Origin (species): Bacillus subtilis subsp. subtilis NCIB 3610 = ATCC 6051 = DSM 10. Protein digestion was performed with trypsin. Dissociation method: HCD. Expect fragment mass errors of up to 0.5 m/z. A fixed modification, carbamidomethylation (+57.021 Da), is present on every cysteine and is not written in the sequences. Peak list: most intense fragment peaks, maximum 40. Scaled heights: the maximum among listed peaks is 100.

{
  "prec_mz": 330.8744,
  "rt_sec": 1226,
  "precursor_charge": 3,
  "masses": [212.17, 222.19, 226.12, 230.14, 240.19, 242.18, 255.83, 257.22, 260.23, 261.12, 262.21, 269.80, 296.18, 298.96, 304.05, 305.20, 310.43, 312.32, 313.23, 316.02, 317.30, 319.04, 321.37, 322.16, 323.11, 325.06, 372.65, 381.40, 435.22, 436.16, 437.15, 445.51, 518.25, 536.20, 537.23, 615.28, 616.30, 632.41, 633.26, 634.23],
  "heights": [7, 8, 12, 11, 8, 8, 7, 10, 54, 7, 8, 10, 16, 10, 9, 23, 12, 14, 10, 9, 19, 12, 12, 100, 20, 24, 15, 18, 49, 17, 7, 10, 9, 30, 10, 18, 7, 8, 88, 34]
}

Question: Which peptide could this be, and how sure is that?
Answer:
1. TKKPTIFR - 99%

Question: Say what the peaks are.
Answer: y(2) = 322.16 | y(5) = 633.26 | y(3) = 435.22 | y(5) isotope = 634.23 | y(4) = 536.20 | p-18^3+ = 325.06 | y(5)^2+ = 317.30 | y(6)^2+ = 381.40 | y(3) isotope = 436.16 | b(2) = 230.14 | y(4) isotope = 537.23 | y(7)^2+ = 445.51 | b(5)-18^2+ = 269.80 | b(2)-18 = 212.17

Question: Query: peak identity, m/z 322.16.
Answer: The ion y(2) accounts for m/z 322.16: the last 2 residues (FR), charge 1+.

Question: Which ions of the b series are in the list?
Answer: b2.

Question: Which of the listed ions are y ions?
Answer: y2, y3, y4, y5, y6 and y7.